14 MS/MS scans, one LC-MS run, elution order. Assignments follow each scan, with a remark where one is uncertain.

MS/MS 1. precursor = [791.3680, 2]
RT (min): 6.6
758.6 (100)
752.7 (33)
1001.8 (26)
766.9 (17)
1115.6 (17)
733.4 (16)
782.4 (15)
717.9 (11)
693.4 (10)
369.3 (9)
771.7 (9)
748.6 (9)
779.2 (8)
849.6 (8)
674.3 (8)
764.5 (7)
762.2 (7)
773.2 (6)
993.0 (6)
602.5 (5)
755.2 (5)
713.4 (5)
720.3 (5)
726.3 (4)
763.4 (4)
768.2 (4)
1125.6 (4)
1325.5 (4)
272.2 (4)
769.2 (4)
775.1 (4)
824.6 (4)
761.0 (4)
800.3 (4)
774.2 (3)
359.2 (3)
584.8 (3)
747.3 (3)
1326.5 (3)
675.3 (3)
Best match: (+229.16)-EHQTSAYS(+79.97)PPR (prob. 65%); (+229.16)-EHQTS(+79.97)AYSPPR (prob. 15%); (+229.16)-EHQT(+79.97)SAYSPPR (prob. 10%)
The peaks do not settle the modification site.
Protein match: Abscission/NoCut checkpoint regulator (ZFYVE19, Q96K21) | Location: 456-466 | Organism: Homo sapiens
Explained peaks for the first candidate:
b(8)-H3PO4	1115.6
parent-H2O^2	782.4
y(3)	369.3
y(10)-H3PO4	1125.6
y(2)	272.2
b(1)	359.2

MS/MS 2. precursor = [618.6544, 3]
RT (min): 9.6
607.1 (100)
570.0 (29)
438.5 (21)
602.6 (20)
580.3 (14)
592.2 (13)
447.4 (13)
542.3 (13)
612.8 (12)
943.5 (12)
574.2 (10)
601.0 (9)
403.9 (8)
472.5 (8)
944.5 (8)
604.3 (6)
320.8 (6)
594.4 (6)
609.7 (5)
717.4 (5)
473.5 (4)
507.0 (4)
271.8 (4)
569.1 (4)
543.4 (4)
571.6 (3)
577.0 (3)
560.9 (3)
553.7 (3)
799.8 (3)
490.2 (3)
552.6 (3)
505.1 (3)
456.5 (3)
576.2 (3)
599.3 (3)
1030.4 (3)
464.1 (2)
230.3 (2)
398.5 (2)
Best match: (+229.16)-SRSPSS(+79.97)PELNNK(+229.16) (prob. 45%); (+229.16)-SRS(+79.97)PSSPELNNK(+229.16) (prob. 40%); (+229.16)-SRSPS(+79.97)SPELNNK(+229.16) (prob. 5%); (+229.16)-S(+79.97)RSPSSPELNNK(+229.16) (prob. 5%)
The peaks do not settle the modification site.
Protein match: Serine/arginine repetitive matrix protein 2 (SRRM2, Q9UQ35) | Location: 1497-1508 | Organism: Homo sapiens
Explained peaks for the first candidate:
b(6)-H2O^2	447.4
b(3)-H2O	542.3
parent-H2O^3	612.8
y(6)	943.5
y(6) isotope	944.5
y(3)	604.3
y(4)	717.4
y(7)-H3PO4^2	507.0
b(9)-H3PO4^2	577.0
y(2)	490.2

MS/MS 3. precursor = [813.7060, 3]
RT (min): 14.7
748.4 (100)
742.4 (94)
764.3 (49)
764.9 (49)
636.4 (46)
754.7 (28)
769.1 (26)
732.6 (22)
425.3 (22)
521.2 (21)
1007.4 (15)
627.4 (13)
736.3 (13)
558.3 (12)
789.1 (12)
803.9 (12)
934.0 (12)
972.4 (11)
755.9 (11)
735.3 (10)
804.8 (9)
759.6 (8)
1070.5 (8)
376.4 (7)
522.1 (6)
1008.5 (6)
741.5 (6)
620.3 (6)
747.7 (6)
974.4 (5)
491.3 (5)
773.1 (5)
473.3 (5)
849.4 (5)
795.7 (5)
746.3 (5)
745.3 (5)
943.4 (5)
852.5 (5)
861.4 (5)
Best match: (+229.16)-K(+229.16)FDHESS(+79.97)PGT(+79.97)DEDK(+229.16) (prob. 90%); (+229.16)-K(+229.16)FDHES(+79.97)SPGT(+79.97)DEDK(+229.16) (prob. 5%)
The peaks do not settle the modification site.
Mods: a TMT 6/10/11-plex tag on the N-terminus, a TMT 6/10/11-plex tag on K1, phosphorylation on S7, phosphorylation on T10 and a TMT 6/10/11-plex tag on K14 | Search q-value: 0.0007 | Protein match: Peptidyl-prolyl cis-trans isomerase G (PPIG, Q13427) | Location: 739-752 | Organism: Homo sapiens
Explained peaks for the first candidate:
b(7)-H3PO4^2	636.4
b(3)^2	425.3
b(5)^2	558.3
b(10)-H3PO4^2	803.9
y(4)	735.3
y(7)	1070.5
y(1)	376.4
y(3)	620.3
y(2)	491.3
y(2)-H2O	473.3
b(3)	849.4
y(11)^2	795.7
b(11)-H3PO4^2	861.4

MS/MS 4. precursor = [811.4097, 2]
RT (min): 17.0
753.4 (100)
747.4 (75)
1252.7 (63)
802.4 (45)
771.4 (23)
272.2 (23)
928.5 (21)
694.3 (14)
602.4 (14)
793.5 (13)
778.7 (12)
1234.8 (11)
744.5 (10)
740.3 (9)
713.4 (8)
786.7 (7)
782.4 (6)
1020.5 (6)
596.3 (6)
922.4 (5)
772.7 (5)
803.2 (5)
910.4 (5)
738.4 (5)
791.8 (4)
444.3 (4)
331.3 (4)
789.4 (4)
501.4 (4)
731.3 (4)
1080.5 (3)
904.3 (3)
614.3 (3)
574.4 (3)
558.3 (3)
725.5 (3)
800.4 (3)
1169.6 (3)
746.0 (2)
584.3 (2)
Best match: (+229.16)-TLGTPTQPGST(+79.97)PR (prob. 98%)
Mods: a TMT 6/10/11-plex tag on the N-terminus and phosphorylation on T11 | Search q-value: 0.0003 | Protein match: Nucleoporin NUP35 (NUP35, Q8NFH5) | Location: 270-282 | Organism: Homo sapiens
Explained peaks:
b(11)-H3PO4	1252.7
parent-H2O^2	802.4
y(2)	272.2
b(7)	928.5
y(6)	694.3
b(4)	602.4
b(6)-H2O	782.4
y(9)	1020.5
y(6)-H3PO4	596.3
y(9)-H3PO4	922.4
b(7)-H2O	910.4
b(2)	444.3
b(1)	331.3
b(3)	501.4
y(11)-H3PO4	1080.5
a(4)	574.4
b(6)	800.4
b(10)	1169.6
b(4)-H2O	584.3

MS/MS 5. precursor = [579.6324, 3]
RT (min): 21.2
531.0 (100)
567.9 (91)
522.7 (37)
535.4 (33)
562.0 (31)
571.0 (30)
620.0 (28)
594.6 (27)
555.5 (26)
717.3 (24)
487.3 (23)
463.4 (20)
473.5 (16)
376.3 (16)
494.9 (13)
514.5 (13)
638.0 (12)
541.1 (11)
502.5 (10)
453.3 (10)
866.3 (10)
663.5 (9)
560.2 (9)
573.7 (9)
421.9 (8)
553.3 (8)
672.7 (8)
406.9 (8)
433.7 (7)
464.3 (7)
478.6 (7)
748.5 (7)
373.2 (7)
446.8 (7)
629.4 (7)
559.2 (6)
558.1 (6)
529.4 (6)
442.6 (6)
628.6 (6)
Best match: (+229.16)-VS(+79.97)PPPPSDTSSK(+229.16) (prob. 50%); (+229.16)-VSPPPPS(+79.97)DTSSK(+229.16) (prob. 25%); (+229.16)-VSPPPPSDTS(+79.97)SK(+229.16) (prob. 10%)
The peaks do not settle the modification site.
Protein match: Zinc finger protein SNAI2 (SNAI2, O43623) | Location: 86-97 | Organism: Homo sapiens
Explained peaks for the first candidate:
b(9)^2	594.6
y(2)	463.4
y(1)	376.3
b(8)-H3PO4^2	494.9
b(10)^2	638.0
parent-H2O^3	573.7
y(2) isotope	464.3
y(5)-H2O	748.5
b(6)^2	442.6

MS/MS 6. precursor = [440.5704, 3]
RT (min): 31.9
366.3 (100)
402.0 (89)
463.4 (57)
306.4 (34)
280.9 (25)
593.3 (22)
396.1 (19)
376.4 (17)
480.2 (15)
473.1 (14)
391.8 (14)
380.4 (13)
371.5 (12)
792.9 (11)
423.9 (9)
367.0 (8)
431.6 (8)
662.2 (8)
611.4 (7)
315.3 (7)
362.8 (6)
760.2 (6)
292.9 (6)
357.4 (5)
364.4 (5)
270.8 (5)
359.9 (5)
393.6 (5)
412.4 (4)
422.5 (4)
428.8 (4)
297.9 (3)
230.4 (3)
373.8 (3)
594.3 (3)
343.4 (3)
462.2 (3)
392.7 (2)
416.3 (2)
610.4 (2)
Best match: (+229.16)-YSLS(+79.97)PSK(+229.16) (prob. 90%)
Mods: a TMT 6/10/11-plex tag on the N-terminus, phosphorylation on S4 and a TMT 6/10/11-plex tag on K7
Explained peaks:
y(2)	463.4
y(3)^2	280.9
b(3)	593.3
y(1)	376.4
b(2)	480.2
b(6)^2	473.1
b(5)-H3PO4^2	380.4
b(6)-H3PO4^2	423.9
b(4)-H3PO4	662.2
y(4)-H3PO4^2	315.3
b(4)	760.2
y(4)^2	364.4
b(3) isotope	594.3
b(2)-H2O	462.2

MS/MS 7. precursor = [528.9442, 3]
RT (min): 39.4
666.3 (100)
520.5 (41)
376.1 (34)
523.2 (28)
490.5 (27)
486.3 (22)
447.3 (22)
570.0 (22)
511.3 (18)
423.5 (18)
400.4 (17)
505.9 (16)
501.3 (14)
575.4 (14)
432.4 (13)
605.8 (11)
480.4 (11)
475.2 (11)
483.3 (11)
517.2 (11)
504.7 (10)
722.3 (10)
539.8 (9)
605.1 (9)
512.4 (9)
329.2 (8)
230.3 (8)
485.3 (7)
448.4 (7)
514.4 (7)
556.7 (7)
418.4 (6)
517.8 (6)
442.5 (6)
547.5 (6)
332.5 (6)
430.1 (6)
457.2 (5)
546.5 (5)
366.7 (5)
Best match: (+229.16)-S(+79.97)EHSLFQAK(+229.16) (prob. 60%); (+229.16)-SEHS(+79.97)LFQAK(+229.16) (prob. 40%)
The peaks do not settle the modification site.
Protein match: Neuron navigator 1 (NAV1, Q8NEY1) | Location: 142-150 | Organism: Homo sapiens
Explained peaks for the first candidate:
b(7)-H3PO4^2	520.5
y(1)	376.1
parent-H2O^3	523.2
y(2)	447.3
b(7)^2	570.0
b(6)^2	505.9
y(3)	575.4
b(5)^2	432.4
y(4)	722.3
b(8)^2	605.1
y(2) isotope	448.4
b(8)-H3PO4^2	556.7
y(5)^2	418.4
y(2)-NH3	430.1
b(6)-H3PO4^2	457.2
b(4)-H2O^2	366.7

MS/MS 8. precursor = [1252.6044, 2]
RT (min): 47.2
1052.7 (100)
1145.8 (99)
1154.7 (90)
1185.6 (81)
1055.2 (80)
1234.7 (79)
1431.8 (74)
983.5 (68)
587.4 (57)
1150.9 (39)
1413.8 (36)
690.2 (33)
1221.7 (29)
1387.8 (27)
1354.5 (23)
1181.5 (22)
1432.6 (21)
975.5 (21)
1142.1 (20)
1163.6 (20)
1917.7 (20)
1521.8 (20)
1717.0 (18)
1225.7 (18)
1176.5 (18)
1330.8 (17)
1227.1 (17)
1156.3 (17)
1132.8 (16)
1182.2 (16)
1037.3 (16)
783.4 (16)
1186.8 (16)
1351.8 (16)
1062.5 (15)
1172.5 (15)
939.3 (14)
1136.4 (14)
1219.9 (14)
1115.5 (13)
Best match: (+229.16)-K(+229.16)PVTVS(+79.97)PTTPTS(+79.97)PTEGEAS (prob. 60%); (+229.16)-K(+229.16)PVTVS(+79.97)PTT(+79.97)PTSPTEGEAS (prob. 10%)
The peaks do not settle the modification site.
Explained peaks for the first candidate:
b(6)-H3PO4	1052.7
y(10)	1055.2
b(9)-H2O	1431.8
b(5)	983.5
b(1)	587.4
b(6) or b(18)-H3PO4^2	1150.9
y(7)	690.2
y(13)	1354.5
y(18)	1917.7
y(14)	1521.8
b(12)-H3PO4	1717.0
b(8)-H2O	1330.8
y(11)	1156.3
b(6)-H2O	1132.8
y(10)-H2O	1037.3
b(3)	783.4
b(9)-H3PO4	1351.8
b(17)-H3PO4^2	1115.5

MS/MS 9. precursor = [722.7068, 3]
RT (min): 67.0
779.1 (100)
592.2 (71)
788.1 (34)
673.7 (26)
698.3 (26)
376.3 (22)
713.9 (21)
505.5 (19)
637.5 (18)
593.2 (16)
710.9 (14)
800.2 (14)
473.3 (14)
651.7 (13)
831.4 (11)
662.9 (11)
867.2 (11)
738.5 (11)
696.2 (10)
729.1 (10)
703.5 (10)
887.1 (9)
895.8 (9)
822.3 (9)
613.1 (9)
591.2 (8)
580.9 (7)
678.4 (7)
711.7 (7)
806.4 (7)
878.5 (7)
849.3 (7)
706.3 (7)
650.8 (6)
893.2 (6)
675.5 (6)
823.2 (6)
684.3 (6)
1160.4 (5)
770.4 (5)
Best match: (+229.16)-S(+79.97)PTGNTPPVIDSVSEK(+229.16) (prob. 45%); (+229.16)-SPTGNT(+79.97)PPVIDSVSEK(+229.16) (prob. 30%); (+229.16)-SPT(+79.97)GNTPPVIDSVSEK(+229.16) (prob. 15%)
The peaks do not settle the modification site.
Protein match: Adenomatous polyposis coli protein (APC, P25054) | Location: 2674-2689 | Organism: Homo sapiens
Explained peaks for the first candidate:
b(13)-H2O^2	779.1
y(3)	592.2
b(13)^2	788.1
y(1)	376.3
y(2)	505.5
b(10)^2	637.5
y(3) isotope	593.2
b(14)^2	831.4
b(6)	867.2
b(12)^2	738.5
b(15)-H2O^2	887.1
b(15)^2	895.8
b(14)-H2O^2	822.3
b(9)^2	580.9
b(6)-H2O	849.3
y(10)^2	650.8
b(9)	1160.4

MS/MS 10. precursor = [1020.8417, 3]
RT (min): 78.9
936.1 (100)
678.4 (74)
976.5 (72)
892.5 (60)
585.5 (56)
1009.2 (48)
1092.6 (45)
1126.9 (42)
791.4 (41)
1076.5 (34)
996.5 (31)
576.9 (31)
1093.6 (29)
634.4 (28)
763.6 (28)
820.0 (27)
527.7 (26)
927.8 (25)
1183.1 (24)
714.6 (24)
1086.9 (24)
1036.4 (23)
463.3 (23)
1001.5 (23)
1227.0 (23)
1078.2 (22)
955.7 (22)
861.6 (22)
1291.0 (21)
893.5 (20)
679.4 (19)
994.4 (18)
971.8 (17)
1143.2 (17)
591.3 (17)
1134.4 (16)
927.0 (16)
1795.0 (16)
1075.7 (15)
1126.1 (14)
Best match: (+229.16)-VLSRNS(+79.97)ADDEELTNDSLTLSQSK(+229.16) (prob. 55%); (+229.16)-VLS(+79.97)RNSADDEELTNDSLTLSQSK(+229.16) (prob. 45%)
The peaks do not settle the modification site.
Protein match: PHD finger protein 14 (PHF14, O94880) | Location: 275-297 | Organism: Homo sapiens
Explained peaks for the first candidate:
b(15)-H3PO4^2	936.1
y(4)	678.4
y(6)	892.5
b(9)-H3PO4^2	585.5
y(8)	1092.6
b(18)-H2O^2 or b(18)-NH3^2	1126.9
y(5)	791.4
b(8)^2	576.9
y(8) isotope	1093.6
b(9)^2	634.4
b(11)^2	763.6
b(12)^2	820.0
b(8)-H3PO4^2	527.7
b(14)^2	927.8
b(19)-H2O^2	1183.1
b(11)-H3PO4^2	714.6
b(18)-H3PO4^2	1086.9
b(17)-H3PO4^2	1036.4
y(2)	463.3
b(20)-NH3^2 or b(20)-H2O^2	1227.0
b(13)-H2O^2	861.6
b(21)-NH3^2 or b(21)-H2O^2	1291.0
y(6) isotope	893.5
y(4) isotope	679.4
b(19)-H3PO4^2	1143.2
y(3)	591.3
b(8)-H2O	1134.4

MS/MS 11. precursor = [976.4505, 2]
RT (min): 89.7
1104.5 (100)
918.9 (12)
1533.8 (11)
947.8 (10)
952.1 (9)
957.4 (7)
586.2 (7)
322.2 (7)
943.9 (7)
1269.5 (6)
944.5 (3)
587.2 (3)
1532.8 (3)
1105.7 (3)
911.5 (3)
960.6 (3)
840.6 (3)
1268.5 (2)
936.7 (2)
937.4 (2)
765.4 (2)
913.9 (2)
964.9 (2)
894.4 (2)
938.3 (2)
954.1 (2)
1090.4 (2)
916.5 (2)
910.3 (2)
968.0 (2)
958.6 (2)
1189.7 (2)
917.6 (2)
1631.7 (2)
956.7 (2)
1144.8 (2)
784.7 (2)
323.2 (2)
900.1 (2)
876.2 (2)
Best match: (+229.16)-LQDS(+79.97)FASETNLDFR (prob. 55%); (+229.16)-LQDSFAS(+79.97)ETNLDFR (prob. 35%)
The peaks do not settle the modification site.
Protein match: Nuclear pore complex protein Nup205 (NUP205, Q92621) | Location: 1936-1949 | Organism: Homo sapiens
Explained peaks for the first candidate:
b(3)	586.2
y(2)	322.2
b(3) isotope	587.2
b(12)-H3PO4	1532.8
b(7)-H3PO4	960.6
y(11)-H3PO4	1268.5
y(6)	765.4
y(7)	894.4

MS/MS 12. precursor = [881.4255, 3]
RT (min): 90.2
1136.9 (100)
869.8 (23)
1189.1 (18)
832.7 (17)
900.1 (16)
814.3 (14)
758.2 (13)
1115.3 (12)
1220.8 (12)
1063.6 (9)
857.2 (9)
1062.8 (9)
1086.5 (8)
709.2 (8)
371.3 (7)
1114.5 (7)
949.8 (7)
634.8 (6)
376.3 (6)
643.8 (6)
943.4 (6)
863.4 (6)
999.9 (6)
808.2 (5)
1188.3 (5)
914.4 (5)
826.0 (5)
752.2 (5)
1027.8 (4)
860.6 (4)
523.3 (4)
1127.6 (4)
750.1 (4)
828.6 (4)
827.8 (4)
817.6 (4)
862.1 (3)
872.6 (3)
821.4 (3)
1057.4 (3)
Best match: (+229.16)-TDK(+229.16)SS(+79.97)ASAPDVDDPEAFPALA (prob. 30%); (+229.16)-TDK(+229.16)SSAS(+79.97)APDVDDPEAFPALA (prob. 25%); (+229.16)-TDK(+229.16)S(+79.97)SASAPDVDDPEAFPALA (prob. 25%); (+229.16)-T(+79.97)DK(+229.16)SSASAPDVDDPEAFPALA (prob. 10%)
The peaks do not settle the modification site.
Protein match: SERPINE1 mRNA-binding protein 1 (SERBP1, Q8NC51) | Location: 388-408 | Organism: Homo sapiens
Explained peaks for the first candidate:
b(17)^2	1136.9
b(19)^2	1220.8
b(12)^2	857.2
b(16)^2	1062.8
y(4)	371.3
b(12)-H3PO4^2	808.2
b(10)^2	750.1
b(4)-H2O	872.6
b(5)	1057.4

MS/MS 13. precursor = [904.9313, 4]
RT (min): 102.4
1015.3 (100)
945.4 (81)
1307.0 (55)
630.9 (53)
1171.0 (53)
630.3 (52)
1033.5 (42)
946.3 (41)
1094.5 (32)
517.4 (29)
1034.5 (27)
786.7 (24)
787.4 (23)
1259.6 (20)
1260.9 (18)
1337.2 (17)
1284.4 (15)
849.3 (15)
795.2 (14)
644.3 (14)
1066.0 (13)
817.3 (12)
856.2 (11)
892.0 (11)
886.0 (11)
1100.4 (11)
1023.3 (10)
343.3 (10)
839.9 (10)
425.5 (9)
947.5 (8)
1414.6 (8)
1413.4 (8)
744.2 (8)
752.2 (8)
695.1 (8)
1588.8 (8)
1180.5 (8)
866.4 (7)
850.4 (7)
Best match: (+229.16)-IPS(+79.97)PLQPEMQGTPDDEPSEPEPSPSTLIYR (prob. 90%)
Mods: a TMT 6/10/11-plex tag on the N-terminus and phosphorylation on S3 | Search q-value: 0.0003 | Protein match: Protein lin-37 homolog (LIN37, Q96GY3) | Location: 180-209 | Organism: Homo sapiens
Explained peaks:
y(18)^2	1015.3
b(6)	945.4
b(19)-H2O^2 or b(19)-NH3^2	1171.0
y(11)^2	630.3
y(9)	1033.5
b(6) isotope	946.3
y(20)^2	1094.5
y(9)^2	517.4
y(9) isotope	1034.5
y(11)	1259.6
y(7)	849.3
b(18)-H3PO4^2 or y(19)^2	1066.0
b(5)	817.3
b(16)^2	1023.3
b(1)	343.3
b(11)^2	744.2
y(6)	752.2
y(7) isotope	850.4

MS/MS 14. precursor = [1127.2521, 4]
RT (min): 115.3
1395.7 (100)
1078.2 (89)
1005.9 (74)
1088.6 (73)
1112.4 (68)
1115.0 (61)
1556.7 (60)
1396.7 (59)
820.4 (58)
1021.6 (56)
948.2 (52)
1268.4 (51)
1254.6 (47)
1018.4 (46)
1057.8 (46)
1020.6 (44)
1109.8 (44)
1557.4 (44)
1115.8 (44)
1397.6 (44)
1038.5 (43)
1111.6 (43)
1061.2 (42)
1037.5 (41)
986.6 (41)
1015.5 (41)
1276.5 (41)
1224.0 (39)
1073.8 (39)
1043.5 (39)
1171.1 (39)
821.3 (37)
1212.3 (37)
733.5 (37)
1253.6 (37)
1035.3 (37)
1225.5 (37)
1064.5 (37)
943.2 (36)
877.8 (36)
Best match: (+229.16)-SQSEESASAFSADDLMSIDLAEQM(+15.99)ANDS(+79.97)DDSISAATNK(+229.16) (prob. 20%); (+229.16)-SQSEESASAFSADDLMSIDLAEQM(+15.99)ANDSDDS(+79.97)ISAATNK(+229.16) (prob. 15%); (+229.16)-SQSEESASAFSADDLMS(+79.97)IDLAEQM(+15.99)ANDSDDSISAATNK(+229.16) (prob. 10%)
The peaks do not settle the modification site.
Explained peaks for the first candidate:
y(6)	820.4
y(8)	1020.6
y(6) isotope	821.3
y(5)	733.5
b(10)	1253.6
b(8)	1035.3

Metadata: The biological material was derived from Homo sapiens. The study examines how short (3 h) amino acid withdrawal remodels the phosphoproteome of cytosolic and nuclear fractions of HEK293T cells. Fractionated samples from fed and starved cells were combined by TMT labelling, enriched for phosphopeptides and split into high-pH fractions. Sample details: strain: HEK293T; material: cells; extract: phosphopeptide enrichment (Fe-NTA); fraction: 5. Proteins were digested with trypsin. Fragmentation by CID; spectra measured on Orbitrap Fusion Lumos. Low-resolution MS/MS; allow 0.5 m/z on fragment masses.